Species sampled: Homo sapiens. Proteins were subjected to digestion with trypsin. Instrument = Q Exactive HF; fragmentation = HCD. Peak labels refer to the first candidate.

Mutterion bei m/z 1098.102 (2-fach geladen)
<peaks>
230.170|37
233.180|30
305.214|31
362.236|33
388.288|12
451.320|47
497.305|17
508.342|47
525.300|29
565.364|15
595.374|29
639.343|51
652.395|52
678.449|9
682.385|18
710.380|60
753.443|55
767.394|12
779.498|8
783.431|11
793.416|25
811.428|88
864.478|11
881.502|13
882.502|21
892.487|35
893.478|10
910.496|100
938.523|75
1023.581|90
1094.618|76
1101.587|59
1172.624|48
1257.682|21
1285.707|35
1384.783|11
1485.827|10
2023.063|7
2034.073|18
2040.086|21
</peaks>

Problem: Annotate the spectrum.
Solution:
- y1, 451.320
- y2, 508.342
- y3, 595.374
- y4, 652.395
- y5, 753.443
- y6, 881.502
- y7, 938.523
- y8, 1101.587
- y9, 1172.624
- y10, 1285.707
- y11, 1384.783
- y12, 1485.827
- b1, 362.236
- b2, 525.300
- b3, 639.343
- b4, 710.380
- b5, 811.428
- b6, 910.496
- b7, 1023.581
- b8, 1094.618
- b9, 1257.682
- y6-NH3, 864.478
- b5-H2O, 793.416
- b6-H2O, 892.487
- a2, 497.305
- a4, 682.385
- a5, 783.431
- a6, 882.502
- intact tag, 305.214

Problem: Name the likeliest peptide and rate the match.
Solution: [TMTpro]-GYNATVLAYGQTGSGK[TMTpro]
P(correct): 99%
Other possibilities: none found

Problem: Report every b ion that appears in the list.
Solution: b1, b2, b3, b4, b5, b6, b7, b8 and b9.

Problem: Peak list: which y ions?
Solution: y1, y2, y3, y4, y5, y6, y7, y8, y9, y10, y11 and y12.

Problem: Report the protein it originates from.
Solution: Chromosome-associated kinesin KIF4A (KIF4A, O95239), residues 79 to 94; number of other genes with the same peptide: 1.

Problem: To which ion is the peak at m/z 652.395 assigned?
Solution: The ion observed at m/z 652.395 is y4. It represents the last 4 residues (GSGK), charge 1+.